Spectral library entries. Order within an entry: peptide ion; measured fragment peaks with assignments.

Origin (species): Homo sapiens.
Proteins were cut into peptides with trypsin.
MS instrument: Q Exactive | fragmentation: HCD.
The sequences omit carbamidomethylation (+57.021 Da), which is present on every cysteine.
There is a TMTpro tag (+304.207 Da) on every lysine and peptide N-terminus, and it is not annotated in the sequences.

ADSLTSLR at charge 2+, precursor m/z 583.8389
101.071	6	?
102.055	8	?
110.072	60	?
112.087	12	imm(R-NH3)
115.087	7	?
116.071	10	?
120.081	22	?
136.076	18	?
143.118	16	?
156.113	6	?
158.092	23	y1-NH3
173.129	19	?
175.119	88	y1
201.123	14	?
213.087	7	?
230.170	23	?
233.180	9	?
256.202	6	?
271.176	14	y2-NH3
284.160	9	?
288.203	13	y2
305.214	24	intact tag
337.201	24	?
348.257	5	a1
358.208	10	y3-NH3
362.236	9	?
375.235	8	y3
376.252	12	b1
415.264	10	?
440.284	6	?
447.288	5	?
451.320	21	?
459.256	7	y4-NH3
468.278	12	?
475.320	6	?
476.284	7	y4
491.279	24	b2
536.302	6	?
551.334	12	?
561.332	9	?
578.310	30	b3
589.366	6	y5
635.368	17	?
656.368	8	?
658.390	10	y6-H2O
663.399	7	a4
673.389	5	b4-H2O
676.399	100	y6
691.395	16	b4
791.426	8	y7
792.441	8	b5
861.464	7	b6-H2O
937.506	7	?
941.527	9	?
988.514	11	?
989.514	13	?
992.524	11	?
993.529	14	?
994.531	20	?
1005.533	11	?
1006.534	47	?
1009.545	31	?
1010.549	39	?
1011.552	65	?
Estimated probability: 99%

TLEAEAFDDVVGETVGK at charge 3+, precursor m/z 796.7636
102.055	18	imm(E)
120.081	63	imm(F)
136.076	12	?
141.102	4	?
157.097	4	internal VG
169.097	15	?
171.149	12	internal VV-CO
173.128	4	internal TV-CO
175.119	6	?
187.071	4	internal GE
187.108	5	?
191.118	8	internal AF-CO
199.144	12	internal VV
201.087	13	internal EA
201.123	4	internal TV
213.087	5	?
219.113	9	internal AF
230.170	11	?
232.140	3	?
233.180	4	?
235.108	4	internal FD-CO
263.102	9	internal FD
270.108	10	internal GET-H2O
288.119	5	internal GET
305.214	9	intact tag
329.149	10	?
330.129	6	internal EAE
332.160	7	?
334.139	7	internal AFD
360.216	13	?
369.177	5	?
378.129	28	internal FDD
388.288	5	?
406.262	11	b1
424.738	30	?
449.167	13	internal AFDD
451.320	28	y1
460.256	22	?
497.238	7	?
507.338	6	?
508.341	100	y2
519.346	15	b2
607.410	24	y3
648.389	48	b3
708.457	15	y4
719.427	41	b4
747.382	4	?
818.416	6	?
820.474	5	y5-NH3
837.500	5	y5
847.465	4	?
848.468	61	b5
876.509	4	y6-H2O
894.521	19	y6
901.495	6	b6-H2O
918.503	4	?
919.505	71	b6
933.484	4	?
993.589	5	y7
1003.500	4	?
1066.575	7	b7
1181.601	6	b8
1296.628	33	b9
1395.697	5	b10
Estimated probability: 99%